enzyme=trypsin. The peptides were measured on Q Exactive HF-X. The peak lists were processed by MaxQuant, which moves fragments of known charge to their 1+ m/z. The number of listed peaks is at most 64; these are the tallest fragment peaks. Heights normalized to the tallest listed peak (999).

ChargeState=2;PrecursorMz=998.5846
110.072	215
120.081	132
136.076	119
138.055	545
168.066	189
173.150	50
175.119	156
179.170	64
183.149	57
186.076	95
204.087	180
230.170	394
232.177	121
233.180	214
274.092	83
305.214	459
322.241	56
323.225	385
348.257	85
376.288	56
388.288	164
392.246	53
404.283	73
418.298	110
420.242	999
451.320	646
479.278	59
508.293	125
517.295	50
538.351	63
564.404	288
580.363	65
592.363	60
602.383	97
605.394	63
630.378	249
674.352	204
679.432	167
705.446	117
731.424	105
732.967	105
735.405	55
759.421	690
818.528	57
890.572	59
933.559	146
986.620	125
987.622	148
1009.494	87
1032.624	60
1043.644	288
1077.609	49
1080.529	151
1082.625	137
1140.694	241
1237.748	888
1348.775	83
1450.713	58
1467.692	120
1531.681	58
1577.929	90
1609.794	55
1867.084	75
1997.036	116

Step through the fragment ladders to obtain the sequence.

With m/z 998.5846 and charge 2+, the precursor has a neutral mass of 1995.155 Da.

Take water plus a proton (19.018) as the start and read the y series from the C-terminus:
y1 451.320: +432.302 = K(+304.21)
y2 564.404: +113.084 = L/I
y3 679.432: +115.028 = tentatively D
y 986.620: +307.188 = an unassigned stretch
y 1043.644: +57.024 = G
y 1140.694: +97.050 = P
y 1237.748: +97.054 = P
Final y -> MH+: 758.41 = an unassigned stretch

b fragments, read from the N-terminus, starting with one proton (1.007):
b1 420.242: +419.235 = D with the terminal +304.21
b2 517.295: +97.053 = P
b3 630.378: +113.083 = L/I
b4 759.421: +129.043 = E

The steps fix [+304.2071]-DPLEPPG(307.188 Da)(115.028 Da)LK[+304.2071], where a mass stands for residues that they leave open. L = Leu or Ile.

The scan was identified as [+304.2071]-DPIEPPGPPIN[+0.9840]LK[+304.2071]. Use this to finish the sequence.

- PPI: calculated 307.190, observed 307.188
- N[+0.9840]: calculated 115.027, observed 115.028
Peptide mass: 1995.154 Da (calculated).

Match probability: 0.99
Fragment ions: {"451.320": "y1", "564.404": "y2", "679.432": "y3", "986.620": "y6", "1043.644": "y7", "1140.694": "y8", "1237.748": "y9", "420.242": "b1", "517.295": "b2", "630.378": "b3", "759.421": "b4", "1348.775": "y10-H2O", "392.246": "a1", "602.383": "a3", "731.424": "a4", "305.214": "intact tag", "987.622": "y6 isotope"}